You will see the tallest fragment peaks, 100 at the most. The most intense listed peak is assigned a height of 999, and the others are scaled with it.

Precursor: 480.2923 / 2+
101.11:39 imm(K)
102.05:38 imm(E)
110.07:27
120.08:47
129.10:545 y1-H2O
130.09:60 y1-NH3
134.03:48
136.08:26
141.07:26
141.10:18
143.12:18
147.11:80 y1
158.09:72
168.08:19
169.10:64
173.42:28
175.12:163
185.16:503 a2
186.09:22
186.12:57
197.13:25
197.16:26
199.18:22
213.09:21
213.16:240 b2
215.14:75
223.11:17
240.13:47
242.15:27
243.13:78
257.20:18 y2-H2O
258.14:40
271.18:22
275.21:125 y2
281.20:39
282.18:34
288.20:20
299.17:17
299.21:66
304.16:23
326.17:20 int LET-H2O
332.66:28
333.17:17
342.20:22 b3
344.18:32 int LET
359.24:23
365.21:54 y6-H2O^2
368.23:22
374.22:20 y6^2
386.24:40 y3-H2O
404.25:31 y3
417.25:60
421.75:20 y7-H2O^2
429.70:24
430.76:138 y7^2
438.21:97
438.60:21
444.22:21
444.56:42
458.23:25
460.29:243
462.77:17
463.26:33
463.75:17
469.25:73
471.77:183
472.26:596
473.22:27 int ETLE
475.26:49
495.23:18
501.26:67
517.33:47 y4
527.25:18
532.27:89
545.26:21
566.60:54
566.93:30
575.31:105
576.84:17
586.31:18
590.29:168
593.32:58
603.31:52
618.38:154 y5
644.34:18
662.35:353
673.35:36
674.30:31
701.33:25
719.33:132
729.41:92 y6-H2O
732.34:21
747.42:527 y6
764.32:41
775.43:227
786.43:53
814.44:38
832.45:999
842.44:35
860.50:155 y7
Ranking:
1. VLETLEKK (0.99)
Modifications: none; Chemical formula: C43H78N10O14; Monoisotopic mass: 958.5699 Da; Intensity explained: 35%; Backbone bonds with an ion: 7 of 7; From protein: Formate--tetrahydrofolate ligase (fhs, C0D989); Residues: 423-430
Probably mixed in: KGLSDTALR (2+), giving y1 175.12, b2 186.12, y2 288.20, b3 299.21, y3 359.24, y4 460.29, b5 501.26, y5 575.31, y6 662.35, b7 673.35, y7 775.43, b8 786.43, y8 832.45

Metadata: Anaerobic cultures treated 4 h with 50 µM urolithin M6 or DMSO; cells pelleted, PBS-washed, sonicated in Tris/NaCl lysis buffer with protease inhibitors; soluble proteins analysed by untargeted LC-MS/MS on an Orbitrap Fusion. Sample conditions: material: cell lysate; treatment: vehicle (DMSO); time: 4 h. Proteolysis: trypsin. Note that the instrument was Orbitrap Fusion.